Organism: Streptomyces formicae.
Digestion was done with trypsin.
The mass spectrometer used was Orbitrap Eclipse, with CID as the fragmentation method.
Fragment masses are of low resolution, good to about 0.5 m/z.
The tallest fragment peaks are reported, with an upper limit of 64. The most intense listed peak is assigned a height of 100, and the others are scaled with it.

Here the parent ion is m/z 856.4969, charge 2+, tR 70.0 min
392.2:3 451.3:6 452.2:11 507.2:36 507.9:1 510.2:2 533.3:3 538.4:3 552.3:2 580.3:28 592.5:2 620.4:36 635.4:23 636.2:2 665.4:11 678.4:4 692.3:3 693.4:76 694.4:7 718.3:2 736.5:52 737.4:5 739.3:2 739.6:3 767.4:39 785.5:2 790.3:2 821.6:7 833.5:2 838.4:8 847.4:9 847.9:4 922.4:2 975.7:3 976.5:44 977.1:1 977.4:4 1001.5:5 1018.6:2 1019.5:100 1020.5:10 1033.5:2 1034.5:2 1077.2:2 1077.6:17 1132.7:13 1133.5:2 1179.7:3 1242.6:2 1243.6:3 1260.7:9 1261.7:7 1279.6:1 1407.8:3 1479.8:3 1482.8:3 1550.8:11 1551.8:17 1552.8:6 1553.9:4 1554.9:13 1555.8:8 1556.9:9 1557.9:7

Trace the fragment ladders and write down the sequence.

Given a precursor m/z of 856.4969 and a charge of 2+, the neutral mass equals 1710.979 Da.

y series, C-terminal residue first, counted from water plus a proton (19.018):
y1 451.3: +432.3 = K(+304.21)
y2 538.4: +87.1 = S
y3 635.4: +97.0 = P
y4 736.5: +101.1 = T
y ion 922.4: +185.9 = possibly W, or A + D, or E + G, or S + V
y ion 1019.5: +97.1 = P
y ion 1132.7: +113.2 = L/I
y ion 1260.7: +128.0 = Q
MH+ - last y ion: 451.3 = F with the terminal +304.21

The b ladder begins at 1.007 (a proton) and is read from the N-terminus:
b1 452.2: +451.2 = F with the terminal +304.21
b2 580.3: +128.1 = Q
b3 693.4: +113.1 = L/I
b4 790.3: +96.9 = P
b ion 976.5: +186.2 = possibly W, or A + D, or E + G, or S + V
b ion 1077.6: +101.1 = T
b ion 1261.7: +184.1 = possibly A + L/I, or P + S
Remainder from the last b ion to MH+ minus water: 432.3 = K(+304.21)

That gives (tmtpro)-FQLP<gap 186.2>TPSK(tmtpro); these steps do not settle the rest. Read L as L or I.

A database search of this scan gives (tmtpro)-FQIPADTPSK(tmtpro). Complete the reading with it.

The gap of 186.2 is AD, calculated 186.064.
The whole peptide comes to 1710.980 Da, against 1710.979 measured.

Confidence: almost certain
Fragment matches: y1 451.3, b1 452.2, y2 538.4, a2 552.3, b2 580.3, y3 635.4, a3 665.4, b3 693.4, b3 iso1 694.4, y4 736.5, y4 iso1 737.4, b4 790.3, prec-H2O²⁺ 847.4, y6 922.4, b6 976.5, y7-H2O 1001.5, y7 1019.5, y7 iso1 1020.5, b7 1077.6, y8 1132.7, y8 iso1 1133.5, y9 1260.7, b9 1261.7